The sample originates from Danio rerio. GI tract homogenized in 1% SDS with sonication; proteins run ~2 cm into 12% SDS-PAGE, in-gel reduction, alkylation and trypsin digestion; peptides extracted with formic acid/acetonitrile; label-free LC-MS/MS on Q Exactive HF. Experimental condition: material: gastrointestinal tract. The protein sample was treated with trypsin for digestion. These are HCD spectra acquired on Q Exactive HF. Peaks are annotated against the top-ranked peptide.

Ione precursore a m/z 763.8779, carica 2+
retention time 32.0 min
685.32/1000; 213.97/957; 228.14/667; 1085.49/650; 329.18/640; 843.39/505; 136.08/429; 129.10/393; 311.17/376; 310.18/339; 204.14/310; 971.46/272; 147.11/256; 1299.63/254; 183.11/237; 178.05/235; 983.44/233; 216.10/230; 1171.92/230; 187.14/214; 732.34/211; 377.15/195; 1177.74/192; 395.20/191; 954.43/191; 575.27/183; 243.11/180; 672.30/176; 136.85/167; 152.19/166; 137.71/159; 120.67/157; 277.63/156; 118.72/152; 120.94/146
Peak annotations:
| m/z | ion |
|---|---|
| 147.11 | y1 +K |
| 310.18 | y2 +Y |
| 685.32 | y5 +PYD |
| 843.39 | y7 +GT |
| 971.46 | y8 +Q |
| 1085.49 | y9 +N |
| 1299.63 | y11 +TL |
| 228.14 | b2 +IN |
| 329.18 | b3 +T |
| 129.10 | y1-H2O |
| 954.43 | y8-NH3 |
| 311.17 | b3-H2O |
| 216.10 | int NT |
| 243.11 | int NQ |
| 136.08 | imm(Y) |
Peptide call: INTLNQGTPYDYK
Confidence: 0.99
Formula: C68H103N17O23; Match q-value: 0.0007; Source protein: Metalloendopeptidase (c6ast4, Q4QRC8); Residues: 205-217; Protein's organism: Danio rerio; Order not shown by the fragments: I1-N2, G7-T8, P9-D11